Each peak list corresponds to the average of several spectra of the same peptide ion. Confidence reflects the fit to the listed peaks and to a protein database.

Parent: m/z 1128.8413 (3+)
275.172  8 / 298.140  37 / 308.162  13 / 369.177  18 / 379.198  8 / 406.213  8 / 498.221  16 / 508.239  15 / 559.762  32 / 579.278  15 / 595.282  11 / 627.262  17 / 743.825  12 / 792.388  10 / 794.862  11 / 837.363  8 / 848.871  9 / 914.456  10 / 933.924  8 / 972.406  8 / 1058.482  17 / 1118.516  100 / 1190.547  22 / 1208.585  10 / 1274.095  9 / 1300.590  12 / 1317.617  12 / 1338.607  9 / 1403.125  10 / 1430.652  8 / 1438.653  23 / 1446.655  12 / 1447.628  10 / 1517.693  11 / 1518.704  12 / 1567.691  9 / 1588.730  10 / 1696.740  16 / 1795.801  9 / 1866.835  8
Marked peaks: {"275.172": "y3", "298.140": "internal PAE", "308.162": "b3", "369.177": "internal PAEA", "379.198": "b4", "406.213": "y4", "498.221": "internal PAEAE", "508.239": "b5", "579.278": "b6", "627.262": "internal PAEAEE", "792.388": "y7", "837.363": "b8", "848.871": "b16++", "933.924": "b18++", "1190.547": "y11", "1300.590": "y12-H2O", "1438.653": "b14", "1447.628": "y13", "1567.691": "b15", "1696.740": "b16", "1795.801": "b17", "1866.835": "b18"}
Possible identities:
  Q[Gln->pyro-Glu]VPAEAEEMGGEKVEEVAAEQAPN[Deamidated]DEKEMGAK: 0.85
Modifications: cyclisation to pyroglutamate on Q1 and deamidation on N24 | Matched intensity: 50% | Source protein: Uncharacterized protein YffS (yffS, P76550) | Protein positions: 131-162

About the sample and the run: Sample organism: Escherichia coli. The method of fragmentation was HCD.